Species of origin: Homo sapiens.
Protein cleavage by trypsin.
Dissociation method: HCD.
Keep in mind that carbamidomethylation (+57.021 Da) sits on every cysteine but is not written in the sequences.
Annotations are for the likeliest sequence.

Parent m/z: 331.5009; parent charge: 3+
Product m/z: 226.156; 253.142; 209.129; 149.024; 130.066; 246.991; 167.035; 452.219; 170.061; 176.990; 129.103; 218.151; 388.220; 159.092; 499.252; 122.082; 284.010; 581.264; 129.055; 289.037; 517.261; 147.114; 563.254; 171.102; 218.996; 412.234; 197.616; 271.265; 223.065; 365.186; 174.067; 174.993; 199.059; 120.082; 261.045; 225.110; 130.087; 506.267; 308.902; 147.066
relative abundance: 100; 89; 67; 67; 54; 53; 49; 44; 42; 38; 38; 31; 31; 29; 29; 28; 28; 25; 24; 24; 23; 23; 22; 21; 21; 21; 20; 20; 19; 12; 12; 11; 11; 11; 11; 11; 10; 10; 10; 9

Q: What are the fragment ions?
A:
147.114 y1 +K
218.151 y2 +A
365.186 y3 +M(ox)
452.219 y4 +S
581.264 y5 +E
226.156 b2 +KP
412.234 b3 +W
129.103 y1-H2O
130.087 y1-NH3
388.220 y4-CH4SO
517.261 y5-CH4SO
563.254 y5-H2O
209.129 b2-NH3
197.616 b3-H2O++
159.092 W immonium

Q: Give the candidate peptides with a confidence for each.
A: {"KPWESM(ox)AK": "99%"}

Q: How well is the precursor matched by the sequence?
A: m/z (calc) = 331.5005; error = +1.2 ppm.